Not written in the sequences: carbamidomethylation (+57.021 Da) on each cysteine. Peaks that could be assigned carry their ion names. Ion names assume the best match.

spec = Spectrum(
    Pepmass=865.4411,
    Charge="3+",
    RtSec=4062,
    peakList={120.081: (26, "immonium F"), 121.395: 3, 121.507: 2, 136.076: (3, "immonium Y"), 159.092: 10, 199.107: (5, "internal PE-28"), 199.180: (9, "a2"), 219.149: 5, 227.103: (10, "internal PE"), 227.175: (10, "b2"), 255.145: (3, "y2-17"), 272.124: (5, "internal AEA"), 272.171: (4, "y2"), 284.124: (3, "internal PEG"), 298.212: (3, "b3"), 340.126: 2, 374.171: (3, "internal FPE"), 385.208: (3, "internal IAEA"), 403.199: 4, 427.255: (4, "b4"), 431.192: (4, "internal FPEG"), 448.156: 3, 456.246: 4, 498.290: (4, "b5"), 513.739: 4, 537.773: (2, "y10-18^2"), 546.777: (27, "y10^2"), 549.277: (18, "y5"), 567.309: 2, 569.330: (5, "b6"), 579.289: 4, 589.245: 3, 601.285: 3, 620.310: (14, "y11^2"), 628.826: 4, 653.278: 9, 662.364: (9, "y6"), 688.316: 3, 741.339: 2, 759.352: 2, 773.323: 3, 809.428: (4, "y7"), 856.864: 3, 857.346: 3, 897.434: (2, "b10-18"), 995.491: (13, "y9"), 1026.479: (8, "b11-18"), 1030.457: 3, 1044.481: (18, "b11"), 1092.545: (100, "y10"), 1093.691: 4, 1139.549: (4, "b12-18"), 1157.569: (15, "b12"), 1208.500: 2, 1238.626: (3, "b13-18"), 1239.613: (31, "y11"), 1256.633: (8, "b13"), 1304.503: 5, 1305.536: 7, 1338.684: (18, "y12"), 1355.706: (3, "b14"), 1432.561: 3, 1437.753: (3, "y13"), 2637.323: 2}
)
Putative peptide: LIAEAASN[Deamidated]GSELVVFPEGFIGGYPR
Estimated probability: 0.95
Elemental formula: C119H180N28O37
Theoretical neutral mass: 2593.3064 Da
Error: -1.9 ppm
Order not shown by the fragments: S7-E11, E17-G18, G21-Y23, P24-R25

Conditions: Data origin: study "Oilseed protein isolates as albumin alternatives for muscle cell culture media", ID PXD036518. The study tests bulk oilseed protein isolates from rapeseed, cottonseed and soybean as cheap replacements for recombinant albumin in serum-free media for bovine muscle stem cells. The isolates were characterized by shotgun proteomics to relate their protein composition to their function in culture. Conditions of this sample: organism: Brassica napus; material: rapeseed protein isolate; extract: alkaline extraction, acid precipitation, soluble at pH 7.2, ultrafiltration 3 kDa. Enzymatic digestion was performed using trypsin. Instrument: Orbitrap Exploris 480 (fragmentation by HCD).